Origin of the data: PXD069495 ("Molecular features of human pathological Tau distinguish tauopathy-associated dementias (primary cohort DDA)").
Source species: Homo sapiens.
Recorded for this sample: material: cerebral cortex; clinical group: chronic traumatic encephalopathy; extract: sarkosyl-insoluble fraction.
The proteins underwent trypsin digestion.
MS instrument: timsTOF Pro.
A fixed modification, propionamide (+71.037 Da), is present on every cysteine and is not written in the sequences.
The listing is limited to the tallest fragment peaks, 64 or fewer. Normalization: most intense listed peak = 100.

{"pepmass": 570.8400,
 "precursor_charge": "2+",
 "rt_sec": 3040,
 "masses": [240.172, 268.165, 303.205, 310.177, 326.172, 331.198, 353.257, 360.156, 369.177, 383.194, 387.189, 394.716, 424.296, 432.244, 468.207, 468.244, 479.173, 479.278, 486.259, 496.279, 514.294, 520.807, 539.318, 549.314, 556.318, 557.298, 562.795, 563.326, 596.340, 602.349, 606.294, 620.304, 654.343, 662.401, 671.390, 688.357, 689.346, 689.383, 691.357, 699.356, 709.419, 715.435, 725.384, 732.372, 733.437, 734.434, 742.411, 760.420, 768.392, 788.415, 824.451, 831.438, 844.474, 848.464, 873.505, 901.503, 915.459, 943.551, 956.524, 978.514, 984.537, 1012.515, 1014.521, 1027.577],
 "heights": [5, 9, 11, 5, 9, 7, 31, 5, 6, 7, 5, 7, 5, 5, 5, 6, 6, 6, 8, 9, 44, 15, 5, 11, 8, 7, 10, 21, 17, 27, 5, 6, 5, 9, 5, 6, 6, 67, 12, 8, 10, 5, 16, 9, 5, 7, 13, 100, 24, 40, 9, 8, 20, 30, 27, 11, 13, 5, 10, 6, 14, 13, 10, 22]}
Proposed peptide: IAT[-18.0106]LASGLEVGK, probability 0.90
Modifications: dehydration on T3; Formula: C51H89N13O16; Theoretical neutral mass: 1139.6550 Da; Intensity explained: 42%; Bond coverage: 8 of 11; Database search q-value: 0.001; Protein: Sodium/potassium-transporting ATPase subunit alpha-3 (ATP1A3, P13637); Protein positions: 260-271; Neutral mass: 1139.665 Da; Residues whose order the peaks leave open: A2-T3, V10-K12
What each peak is:
y3	303.205
y4	432.244
y6	602.349
y7	689.383
y8	760.420
y9	873.505
y11	1027.577
y11^2	514.294
b3	268.165
b6	539.318
b7	596.340
b8	709.419
y8-H2O	742.411
a3	240.172
internal-SGLE	387.189